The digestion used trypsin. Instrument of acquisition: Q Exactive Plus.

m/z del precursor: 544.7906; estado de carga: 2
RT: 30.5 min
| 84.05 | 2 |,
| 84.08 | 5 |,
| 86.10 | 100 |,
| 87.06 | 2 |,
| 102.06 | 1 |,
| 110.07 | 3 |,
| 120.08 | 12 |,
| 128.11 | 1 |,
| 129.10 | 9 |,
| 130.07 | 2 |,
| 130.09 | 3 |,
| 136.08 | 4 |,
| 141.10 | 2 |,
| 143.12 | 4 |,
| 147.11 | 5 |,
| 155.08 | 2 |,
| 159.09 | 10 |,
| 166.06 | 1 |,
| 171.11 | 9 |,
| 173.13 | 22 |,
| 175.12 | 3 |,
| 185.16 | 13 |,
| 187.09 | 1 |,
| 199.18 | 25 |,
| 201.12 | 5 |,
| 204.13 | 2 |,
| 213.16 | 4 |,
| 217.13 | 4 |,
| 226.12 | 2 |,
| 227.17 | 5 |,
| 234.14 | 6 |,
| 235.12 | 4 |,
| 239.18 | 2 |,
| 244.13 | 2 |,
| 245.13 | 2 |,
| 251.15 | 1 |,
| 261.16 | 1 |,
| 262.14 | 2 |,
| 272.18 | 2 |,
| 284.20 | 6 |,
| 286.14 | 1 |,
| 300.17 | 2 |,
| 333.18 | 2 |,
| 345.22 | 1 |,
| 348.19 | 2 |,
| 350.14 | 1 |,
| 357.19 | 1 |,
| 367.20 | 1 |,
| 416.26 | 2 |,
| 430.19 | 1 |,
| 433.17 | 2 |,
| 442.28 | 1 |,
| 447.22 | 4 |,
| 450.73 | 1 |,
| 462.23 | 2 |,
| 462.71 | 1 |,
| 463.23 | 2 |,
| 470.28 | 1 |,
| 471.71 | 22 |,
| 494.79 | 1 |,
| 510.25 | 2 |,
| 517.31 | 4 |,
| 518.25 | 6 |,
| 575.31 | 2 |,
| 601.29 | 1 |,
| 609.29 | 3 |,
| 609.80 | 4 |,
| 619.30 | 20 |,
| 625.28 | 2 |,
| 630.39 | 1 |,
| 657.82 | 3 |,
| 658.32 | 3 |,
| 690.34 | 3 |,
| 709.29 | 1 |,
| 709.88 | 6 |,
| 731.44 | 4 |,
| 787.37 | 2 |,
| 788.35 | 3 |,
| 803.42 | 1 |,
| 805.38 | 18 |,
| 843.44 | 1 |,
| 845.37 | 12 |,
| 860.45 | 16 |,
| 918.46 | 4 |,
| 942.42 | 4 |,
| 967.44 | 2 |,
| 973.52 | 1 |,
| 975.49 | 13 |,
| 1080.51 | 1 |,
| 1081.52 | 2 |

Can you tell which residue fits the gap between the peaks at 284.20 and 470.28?
The difference is 186.08, which corresponds to tryptophan (W), residue mass 186.08.

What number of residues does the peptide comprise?
Number of residues: 10.

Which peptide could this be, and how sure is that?
- IGLWTANADK | 0.99

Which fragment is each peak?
[(84.08, "imm(K-NH3)"), (86.10, "imm(L/I)"), (87.06, "imm(N)"), (129.10, "y1-H2O"), (130.09, "y1-NH3"), (143.12, "a2"), (147.11, "y1"), (159.09, "imm(W)"), (171.11, "b2"), (244.13, "y2-H2O"), (262.14, "y2"), (272.18, "int. LW-CO"), (284.20, "b3"), (300.17, "int. LW"), (333.18, "y3"), (357.19, "int. GLW"), (430.19, "y4-NH3"), (442.28, "a4"), (447.22, "y4"), (450.73, "y8-H2O(2+)"), (470.28, "b4"), (518.25, "y5"), (601.29, "y6-H2O"), (619.30, "y6"), (787.37, "y7-H2O"), (788.35, "y7-NH3"), (805.38, "y7"), (918.46, "y8"), (975.49, "y9")]

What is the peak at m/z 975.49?
What appears at m/z 975.49 is y9, namely the last 9 residues (GLWTANADK), charge 1+.

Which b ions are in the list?
b2, b3 and b4.

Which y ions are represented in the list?
y1, y2, y3, y4, y5, y6, y7, y8 and y9.